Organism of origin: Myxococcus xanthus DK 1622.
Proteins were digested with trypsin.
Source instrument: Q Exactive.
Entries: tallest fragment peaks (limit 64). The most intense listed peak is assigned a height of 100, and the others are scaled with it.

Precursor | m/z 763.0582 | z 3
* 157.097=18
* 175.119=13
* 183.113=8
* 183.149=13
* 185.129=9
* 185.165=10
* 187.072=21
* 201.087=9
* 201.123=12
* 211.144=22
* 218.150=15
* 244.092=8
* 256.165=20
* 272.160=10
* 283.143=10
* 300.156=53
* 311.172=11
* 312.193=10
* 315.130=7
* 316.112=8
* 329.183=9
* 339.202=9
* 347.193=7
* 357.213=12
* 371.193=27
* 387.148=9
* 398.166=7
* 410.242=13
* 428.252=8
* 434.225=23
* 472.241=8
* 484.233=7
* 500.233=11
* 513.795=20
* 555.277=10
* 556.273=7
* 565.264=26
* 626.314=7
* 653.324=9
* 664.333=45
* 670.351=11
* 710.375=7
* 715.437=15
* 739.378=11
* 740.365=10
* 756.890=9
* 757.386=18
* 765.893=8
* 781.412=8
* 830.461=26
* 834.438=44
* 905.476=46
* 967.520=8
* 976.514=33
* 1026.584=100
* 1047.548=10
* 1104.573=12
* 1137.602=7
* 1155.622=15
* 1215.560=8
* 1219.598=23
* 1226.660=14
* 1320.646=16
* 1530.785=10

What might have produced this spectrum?
GVVTAGNASPLTDGAAAAVVMSEAK
Estimated probability: 0.99

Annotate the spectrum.
218.150: y2 +AK | 347.193: y3 +E | 434.225: y4 +S | 565.264: y5 +M | 664.333: y6 +V | 834.438: y8 +AV | 905.476: y9 +A | 976.514: y10 +A | 1047.548: y11 +A | 1104.573: y12 +G | 1219.598: y13 +D | 1320.646: y14 +T | 1530.785: y16 +PL | 765.893: y16++ | 157.097: b2 +GV | 256.165: b3 +V | 357.213: b4 +T | 428.252: b5 +A | 670.351: b8 +GNA | 757.386: b9 +S | 967.520: b11 +PL | 201.123: y2-NH3 | 329.183: y3-H2O | 756.890: y16-H2O++ | 339.202: b4-H2O | 410.242: b5-H2O | 653.324: b8-NH3 | 739.378: b9-H2O | 740.365: b9-NH3 | 183.149: internal-PL-CO | 201.087: internal-EA | 211.144: internal-PL | 244.092: internal-DGA | 272.160: internal-VTA | 312.193: internal-PLT | 315.130: internal-DGAA | 555.277: internal-PLTDGA

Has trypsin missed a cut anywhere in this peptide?
Missed cleavages: none.

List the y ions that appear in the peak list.
y2, y3, y4, y5, y6, y8, y9, y10, y11, y12, y13, y14 and y16.

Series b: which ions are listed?
b2, b3, b4, b5, b8, b9 and b11.

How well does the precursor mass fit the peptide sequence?
Calculated m/z: 763.0581; error: +0.1 ppm.